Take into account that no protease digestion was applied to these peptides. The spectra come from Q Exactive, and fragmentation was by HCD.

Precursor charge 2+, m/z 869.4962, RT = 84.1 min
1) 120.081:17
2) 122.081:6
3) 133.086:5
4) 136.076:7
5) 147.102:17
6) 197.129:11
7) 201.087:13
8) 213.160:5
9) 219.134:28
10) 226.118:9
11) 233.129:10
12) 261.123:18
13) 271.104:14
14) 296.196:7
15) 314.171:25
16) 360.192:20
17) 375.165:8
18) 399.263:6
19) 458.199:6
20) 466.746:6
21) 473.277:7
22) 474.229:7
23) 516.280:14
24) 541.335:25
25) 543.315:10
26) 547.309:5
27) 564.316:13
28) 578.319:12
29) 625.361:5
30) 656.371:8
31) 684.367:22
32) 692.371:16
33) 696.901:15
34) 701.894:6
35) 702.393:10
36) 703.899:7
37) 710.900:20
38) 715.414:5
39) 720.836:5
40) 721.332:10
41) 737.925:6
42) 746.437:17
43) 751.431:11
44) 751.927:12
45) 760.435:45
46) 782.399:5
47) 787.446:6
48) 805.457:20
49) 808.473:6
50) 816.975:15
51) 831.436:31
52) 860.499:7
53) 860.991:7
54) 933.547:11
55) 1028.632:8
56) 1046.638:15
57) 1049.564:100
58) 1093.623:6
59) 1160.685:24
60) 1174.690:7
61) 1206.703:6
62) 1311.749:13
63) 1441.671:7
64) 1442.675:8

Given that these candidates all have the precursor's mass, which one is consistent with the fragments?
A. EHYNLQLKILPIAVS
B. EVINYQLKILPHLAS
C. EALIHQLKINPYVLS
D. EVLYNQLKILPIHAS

C, which is EALIHQLKINPYVLS. Matched ions (b and y): 1 for A, 2 for B, 16 for C and 2 for D.

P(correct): 99%
Assigned peaks:
136.076  immonium Y
201.087  b2
213.160  internal VL
219.134  y2
233.129  internal PY-CO
261.123  internal PY
314.171  b3
360.192  internal PYV
375.165  internal NPY
473.277  internal PYVL
564.316  b5
578.319  y5
656.371  y11 2+
692.371  b6
701.894  b12-H2O 2+
702.393  b12-NH3 2+
703.899  y12-H2O 2+
710.900  b12 2+
751.431  b13-H2O 2+
751.927  b13-NH3 2+
760.435  b13 2+
787.446  b7-H2O
805.457  b7
808.473  b14-NH3 2+
816.975  b14 2+
860.499  parent-H2O 2+
860.991  parent-NH3 2+
933.547  b8
1028.632  b9-H2O
1046.638  b9
1160.685  b10
1174.690  y10
1311.749  y11